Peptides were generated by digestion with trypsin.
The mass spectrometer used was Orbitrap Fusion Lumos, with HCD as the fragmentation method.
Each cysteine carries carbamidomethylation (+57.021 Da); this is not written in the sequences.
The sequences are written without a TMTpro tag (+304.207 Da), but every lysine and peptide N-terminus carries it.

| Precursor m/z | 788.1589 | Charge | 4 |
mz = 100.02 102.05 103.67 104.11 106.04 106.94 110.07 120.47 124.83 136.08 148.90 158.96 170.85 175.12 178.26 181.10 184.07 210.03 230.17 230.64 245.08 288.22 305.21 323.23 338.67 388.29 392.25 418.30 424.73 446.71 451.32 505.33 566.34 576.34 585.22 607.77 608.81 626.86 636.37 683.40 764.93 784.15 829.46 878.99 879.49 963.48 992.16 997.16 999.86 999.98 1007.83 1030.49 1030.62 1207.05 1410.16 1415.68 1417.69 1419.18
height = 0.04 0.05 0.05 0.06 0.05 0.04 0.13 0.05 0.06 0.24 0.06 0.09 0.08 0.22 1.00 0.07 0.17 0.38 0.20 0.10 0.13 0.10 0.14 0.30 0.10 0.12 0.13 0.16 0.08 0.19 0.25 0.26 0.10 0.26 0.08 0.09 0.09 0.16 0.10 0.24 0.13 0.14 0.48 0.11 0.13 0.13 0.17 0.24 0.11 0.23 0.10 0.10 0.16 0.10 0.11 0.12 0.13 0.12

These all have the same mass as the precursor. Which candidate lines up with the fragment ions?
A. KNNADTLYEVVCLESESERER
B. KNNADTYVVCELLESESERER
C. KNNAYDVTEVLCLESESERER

Answer: A

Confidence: secure
Ions assigned: 829.46 is b9^2+; 576.34 is b5^2+; 683.40 is b7^2+; 136.08 is Y immonium; 999.98 is y16^2+; 175.12 is y1; 446.71 is y7^2+; 626.86 is b6^2+; 305.21 is tag ion; 879.49 is b10^2+ isotope; 764.93 is b8^2+; 878.99 is b10^2+; 1207.05 is y20^2+; 338.67 is y5^2+; 230.64 is y3^2+; 102.05 is E immonium